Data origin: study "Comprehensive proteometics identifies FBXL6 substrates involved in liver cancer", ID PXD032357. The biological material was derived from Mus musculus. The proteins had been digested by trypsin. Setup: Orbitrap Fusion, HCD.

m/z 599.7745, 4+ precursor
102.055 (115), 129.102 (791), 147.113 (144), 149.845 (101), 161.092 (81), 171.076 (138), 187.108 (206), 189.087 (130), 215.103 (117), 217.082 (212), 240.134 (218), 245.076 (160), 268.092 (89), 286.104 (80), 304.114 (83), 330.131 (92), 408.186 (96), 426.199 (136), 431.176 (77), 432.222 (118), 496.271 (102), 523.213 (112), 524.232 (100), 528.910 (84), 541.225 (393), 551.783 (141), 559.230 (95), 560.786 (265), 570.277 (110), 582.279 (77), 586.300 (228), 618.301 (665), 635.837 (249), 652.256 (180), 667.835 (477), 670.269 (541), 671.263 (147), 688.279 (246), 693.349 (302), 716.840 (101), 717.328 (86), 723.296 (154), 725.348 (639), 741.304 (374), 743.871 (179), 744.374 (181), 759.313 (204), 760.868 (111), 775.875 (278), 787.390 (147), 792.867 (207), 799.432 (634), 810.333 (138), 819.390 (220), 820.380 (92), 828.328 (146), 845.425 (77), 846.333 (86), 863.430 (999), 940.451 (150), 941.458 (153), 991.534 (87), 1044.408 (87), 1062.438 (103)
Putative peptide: EGKEDEASTDVDEKPK[+114.0429]ETM[+15.9949]K
Confidence: 0.98
Modified residues: a diglycine remnant of ubiquitin on K16 and oxidation on M19
Formula: C96H158N26O43S
Error: -0.3 ppm
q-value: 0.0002
Organism: Mus musculus
Precursor neutral mass: 2395.069 Da
Order not shown by the fragments: E1-D5, P15-K16, E17-M19
Fragment ions:
- 102.06: a1+
- 129.10: y1-H2O+
- 147.11: y1+
- 161.09: ST-CO internal
- 171.08: ST-H2O internal
- 187.11: DV-CO internal
- 189.09: ST internal
- 215.10: DV internal
- 217.08: TD internal
- 245.08: ED internal
- 286.10: STD-H2O internal
- 304.11: STD internal
- 330.13: DVD internal
- 426.20: b4-H2O+
- 431.18: TDVD internal
- 432.22: y6++
- 496.27: y7++
- 524.23: y4+
- 541.23: b5-H2O+
- 551.78: y8-H2O++
- 559.23: b5+
- 560.79: y8++
- 570.28: y14+++
- 586.30: y9-CH4SO++
- 618.30: y9++
- 635.84: y10-CH4SO++
- 667.84: y10++
- 670.27: b6-H2O+
- 671.26: b6-NH3+
- 688.28: b6+
- 693.35: y11-CH4SO++
- 716.84: y11-NH3++
- 717.33: PK[+114.0429]ETM[+15.9949] internal
- 725.35: y11++
- 741.30: b7-H2O+
- 743.87: y12-CH4SO++
- 744.37: y12-CH4SO++ M+1
- 759.31: b7+
- 775.88: y12++
- 787.39: y13-CH4SO++
- 799.43: y6-CH4SO+
- 819.39: y13++
- 828.33: b8-H2O+
- 845.43: y6-H2O+
- 846.33: b8+
- 863.43: y6+
- 991.53: y7+
- 1044.41: b10-H2O+
- 1062.44: b10+